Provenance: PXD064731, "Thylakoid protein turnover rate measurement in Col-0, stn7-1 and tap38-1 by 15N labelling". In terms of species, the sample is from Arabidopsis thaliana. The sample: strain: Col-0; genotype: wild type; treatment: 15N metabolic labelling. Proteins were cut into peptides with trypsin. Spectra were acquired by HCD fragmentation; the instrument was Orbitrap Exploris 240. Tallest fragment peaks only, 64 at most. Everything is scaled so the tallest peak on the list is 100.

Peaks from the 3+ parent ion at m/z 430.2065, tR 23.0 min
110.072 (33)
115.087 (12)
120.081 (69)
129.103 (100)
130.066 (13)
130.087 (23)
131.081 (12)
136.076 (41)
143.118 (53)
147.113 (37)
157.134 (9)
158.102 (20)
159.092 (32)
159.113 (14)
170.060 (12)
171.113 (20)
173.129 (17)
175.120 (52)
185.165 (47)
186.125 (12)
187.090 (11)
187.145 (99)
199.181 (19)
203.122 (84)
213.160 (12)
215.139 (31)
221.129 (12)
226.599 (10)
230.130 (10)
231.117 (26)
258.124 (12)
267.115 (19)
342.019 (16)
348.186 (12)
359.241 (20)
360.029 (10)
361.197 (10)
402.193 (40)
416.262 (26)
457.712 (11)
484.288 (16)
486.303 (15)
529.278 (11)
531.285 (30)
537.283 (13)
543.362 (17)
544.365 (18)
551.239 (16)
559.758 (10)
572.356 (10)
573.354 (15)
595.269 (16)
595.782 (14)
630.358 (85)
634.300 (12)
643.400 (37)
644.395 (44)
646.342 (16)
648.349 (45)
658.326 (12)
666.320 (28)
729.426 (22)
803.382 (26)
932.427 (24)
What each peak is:
175.12 → y1 +R
537.28 → y4 +QFS
666.32 → y5 +E
803.38 → y6 +H
402.19 → y6++
932.43 → y7 +E
559.76 → y8++ +W
595.27 → y9++ +A
171.11 → b2 +VA
457.71 → y7-H2O++
551.24 → y8-NH3++
143.12 → a2
110.07 → imm H
120.08 → imm F
159.09 → imm W
Potential peptides:
1) VAWEHEQFSR, 0.99
Molecular formula: C58H81N17O17
Precursor mass error: -1.5 ppm
Measured neutral mass: 1287.598 Da
Order not fixed by the main ion series: Q7-S9